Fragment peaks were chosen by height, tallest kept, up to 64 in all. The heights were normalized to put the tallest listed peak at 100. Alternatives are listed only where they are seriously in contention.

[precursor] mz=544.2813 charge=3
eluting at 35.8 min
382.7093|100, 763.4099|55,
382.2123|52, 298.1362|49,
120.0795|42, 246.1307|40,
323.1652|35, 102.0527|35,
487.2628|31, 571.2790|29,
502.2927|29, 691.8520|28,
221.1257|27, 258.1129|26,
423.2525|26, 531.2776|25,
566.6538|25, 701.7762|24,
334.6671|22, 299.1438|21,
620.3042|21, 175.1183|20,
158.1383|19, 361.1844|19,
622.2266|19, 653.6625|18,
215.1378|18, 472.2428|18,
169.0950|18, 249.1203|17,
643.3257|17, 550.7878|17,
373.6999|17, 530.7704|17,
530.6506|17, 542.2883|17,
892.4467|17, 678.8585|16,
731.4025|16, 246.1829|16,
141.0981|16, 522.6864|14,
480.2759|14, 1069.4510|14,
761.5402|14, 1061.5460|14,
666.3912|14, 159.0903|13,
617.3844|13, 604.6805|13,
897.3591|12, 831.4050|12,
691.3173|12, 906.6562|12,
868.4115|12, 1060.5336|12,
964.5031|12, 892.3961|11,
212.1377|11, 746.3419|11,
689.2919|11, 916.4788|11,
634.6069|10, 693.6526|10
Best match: FTPPQPAEPWSFVK (near certain, 99%)
Modifications: none
Error: +1.8 ppm
Explained intensity: 32%
Backbone bonds with an ion: 6 of 13
Protein match: Liver carboxylesterase 1 (CES1, P23141)
Location: 65-78
Taxon: Homo sapiens
Ion assignments: 102.0527 (immonium E) | 120.0795 (immonium F) | 159.0903 (immonium W) | 221.1257 (a2) | 249.1203 (b2) | 298.1362 (PAE internal) | 323.1652 (PPQ internal) | 480.2759 (y4) | 530.7704 (y9^2) | 571.2790 (b5) | 643.3257 (y11^2) | 691.8520 (y12^2) | 763.4099 (y6) | 868.4115 (b8) | 892.4467 (y7) | 1060.5336 (y9) | 1061.5460 (y9 M+1)

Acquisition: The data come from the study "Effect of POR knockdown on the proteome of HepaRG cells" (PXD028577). Species of origin: Homo sapiens. Sample conditions: strain: HepaRG; material: differentiated HepaRG cells. Digestion protease: trypsin. Spectra from 6550 iFunnel Q-TOF LC/MS.